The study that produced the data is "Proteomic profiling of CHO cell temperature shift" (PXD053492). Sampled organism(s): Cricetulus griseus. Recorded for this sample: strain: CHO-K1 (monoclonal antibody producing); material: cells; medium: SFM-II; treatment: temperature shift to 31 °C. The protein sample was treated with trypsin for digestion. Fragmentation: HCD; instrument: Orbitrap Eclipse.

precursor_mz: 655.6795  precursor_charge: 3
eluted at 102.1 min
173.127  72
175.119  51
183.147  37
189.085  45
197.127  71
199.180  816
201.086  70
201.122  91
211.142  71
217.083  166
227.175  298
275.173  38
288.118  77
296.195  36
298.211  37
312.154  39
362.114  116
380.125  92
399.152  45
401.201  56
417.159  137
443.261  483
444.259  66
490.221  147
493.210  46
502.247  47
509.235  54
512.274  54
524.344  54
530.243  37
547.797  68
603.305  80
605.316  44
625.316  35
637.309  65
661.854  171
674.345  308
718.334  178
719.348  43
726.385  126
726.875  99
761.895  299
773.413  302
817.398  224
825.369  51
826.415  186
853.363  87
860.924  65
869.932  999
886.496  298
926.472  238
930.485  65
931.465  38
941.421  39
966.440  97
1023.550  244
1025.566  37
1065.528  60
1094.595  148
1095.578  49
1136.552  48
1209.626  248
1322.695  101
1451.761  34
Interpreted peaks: LS-CO internal at 173.127, SE-CO internal at 189.085, a2 at 199.180, EA internal at 201.086, LS internal at 201.122, SE internal at 217.083, b2 at 227.175, SEA internal at 288.118, b3-H2O at 296.195, LSEA internal at 401.201, SEAE internal at 417.159, y4 at 490.221, y9(2+) at 512.274, y10(2+) at 547.797, y5 at 603.305, y11(2+) at 605.316, b6-H2O at 625.316, y12(2+) at 661.854, y6 at 674.345, y13(2+) at 726.385, y14(2+) at 761.895, y7 at 773.413, y15-H2O(2+) at 817.398, y15(2+) at 826.415, y16-H2O(2+) at 860.924, y16(2+) at 869.932, y8 at 886.496, y17(2+) at 926.472, y9 at 1023.550, y10 at 1094.595, y11 at 1209.626, y12 at 1322.695, y13 at 1451.761
Top hit: ILSEAEIDAHLVALAERD (prob. 0.99)
Modified residues: none; Precursor mass error: -2.4 ppm; Share of listed intensity explained: 73%; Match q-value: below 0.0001; Precursor neutral mass: 1964.017 Da; Stretches of unproven order: A15-D18